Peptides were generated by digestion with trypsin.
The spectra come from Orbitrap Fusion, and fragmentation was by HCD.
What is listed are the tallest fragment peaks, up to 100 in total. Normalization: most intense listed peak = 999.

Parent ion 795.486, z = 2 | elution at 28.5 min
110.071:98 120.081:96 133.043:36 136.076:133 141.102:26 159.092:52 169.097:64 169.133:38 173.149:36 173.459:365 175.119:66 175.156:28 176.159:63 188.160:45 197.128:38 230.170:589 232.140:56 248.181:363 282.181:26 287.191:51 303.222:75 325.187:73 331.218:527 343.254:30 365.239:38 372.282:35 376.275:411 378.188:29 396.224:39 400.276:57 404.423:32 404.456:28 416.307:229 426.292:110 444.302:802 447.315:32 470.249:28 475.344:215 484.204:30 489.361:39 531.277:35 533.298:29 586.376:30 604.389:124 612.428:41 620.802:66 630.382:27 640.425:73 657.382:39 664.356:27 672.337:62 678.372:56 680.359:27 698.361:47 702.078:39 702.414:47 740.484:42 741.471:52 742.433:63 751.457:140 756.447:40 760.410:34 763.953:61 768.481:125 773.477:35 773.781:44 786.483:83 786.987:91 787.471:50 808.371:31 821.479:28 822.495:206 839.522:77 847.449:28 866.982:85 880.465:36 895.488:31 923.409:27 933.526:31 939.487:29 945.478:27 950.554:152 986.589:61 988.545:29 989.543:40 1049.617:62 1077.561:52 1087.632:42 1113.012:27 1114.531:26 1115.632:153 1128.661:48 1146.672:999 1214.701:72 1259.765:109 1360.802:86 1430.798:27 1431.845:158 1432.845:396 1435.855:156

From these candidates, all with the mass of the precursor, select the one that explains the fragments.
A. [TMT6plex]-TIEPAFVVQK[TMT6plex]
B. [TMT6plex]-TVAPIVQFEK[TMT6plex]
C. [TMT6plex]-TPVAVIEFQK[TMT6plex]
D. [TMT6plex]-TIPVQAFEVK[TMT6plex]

Best fit: D

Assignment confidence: 99%
Ions assigned:
ion	m/z
y8	1146.672
b2	444.302
tag ion	230.170
b1	331.218
y1	376.275
a2	416.307
y2	475.344
y5	822.495
b8	1115.632
y6	950.554
y4	751.457
b5	768.481
y3	604.389
b2-H2O	426.292
y9	1259.765
imm F	120.081
precursor-H2O(2+)+i	786.987
precursor-H2O(2+)	786.483
b6	839.522
a1	303.222
b4	640.425
int. PVQ	325.187
b9	1214.701
y7	1049.617
int. PVQAFE	672.337
b7	986.589
y8-H2O	1128.661
a5	740.484
a8	1087.632
a4	612.428
int. PVQA	396.224
int. PV-CO	169.133
int. PV	197.128
y6-NH3	933.526
y3-H2O	586.376
y9(2+)	630.382